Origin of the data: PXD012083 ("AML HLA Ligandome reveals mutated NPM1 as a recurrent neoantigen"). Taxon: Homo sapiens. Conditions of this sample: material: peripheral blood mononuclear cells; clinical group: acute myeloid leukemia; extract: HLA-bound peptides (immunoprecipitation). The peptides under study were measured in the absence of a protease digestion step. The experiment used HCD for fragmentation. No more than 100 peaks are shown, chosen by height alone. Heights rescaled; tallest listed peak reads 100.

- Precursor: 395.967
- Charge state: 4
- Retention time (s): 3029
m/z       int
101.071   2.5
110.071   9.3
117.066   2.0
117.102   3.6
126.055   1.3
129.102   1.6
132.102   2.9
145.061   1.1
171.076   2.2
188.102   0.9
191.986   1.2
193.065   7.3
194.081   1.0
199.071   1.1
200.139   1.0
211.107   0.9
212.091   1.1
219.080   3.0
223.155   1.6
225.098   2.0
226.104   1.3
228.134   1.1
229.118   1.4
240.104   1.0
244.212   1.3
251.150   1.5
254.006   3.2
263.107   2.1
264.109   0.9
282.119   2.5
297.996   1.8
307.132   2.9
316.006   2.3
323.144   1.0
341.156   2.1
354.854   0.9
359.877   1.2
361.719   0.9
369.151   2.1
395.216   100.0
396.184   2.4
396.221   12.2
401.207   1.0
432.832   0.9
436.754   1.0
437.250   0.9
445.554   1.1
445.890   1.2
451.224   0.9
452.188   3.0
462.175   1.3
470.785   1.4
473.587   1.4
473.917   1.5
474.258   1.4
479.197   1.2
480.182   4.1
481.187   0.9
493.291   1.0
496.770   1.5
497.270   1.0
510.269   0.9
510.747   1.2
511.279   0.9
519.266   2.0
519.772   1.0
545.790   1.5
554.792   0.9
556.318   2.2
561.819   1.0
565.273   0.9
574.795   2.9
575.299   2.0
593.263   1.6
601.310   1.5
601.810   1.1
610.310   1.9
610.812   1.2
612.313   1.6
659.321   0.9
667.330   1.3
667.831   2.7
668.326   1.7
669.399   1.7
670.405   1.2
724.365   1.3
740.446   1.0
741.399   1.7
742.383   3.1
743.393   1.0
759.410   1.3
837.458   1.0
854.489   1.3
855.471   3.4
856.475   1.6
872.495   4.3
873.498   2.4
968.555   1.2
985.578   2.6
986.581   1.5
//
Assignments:
y1	132.102
y8	872.495
y8^2+	436.754
y9	985.578
y9^2+	493.291
y10^2+	561.819
y14^2+	741.399
b2	228.134
y2-NH3	229.118
y8-H2O	854.489
y8-NH3	855.471
y9-NH3	968.555
b2-NH3	211.107
a2	200.139
internal-GSH-H2O	264.109
internal-GSH	282.119
internal-SGSH	369.151
immonium Q	101.071
immonium H	110.071
y8-NH3 13C	856.475
y8 13C	873.498
y9 13C	986.581
Ranked matches:
  VQSGSHLAAREKANL - 0.99
PTMs: none
Formula: C66H113N23O22
Intensity explained: 17%
Backbone bonds with an ion: 6 of 14
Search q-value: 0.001
Protein match: Catalase (CAT, P04040)
Position in protein: 513-527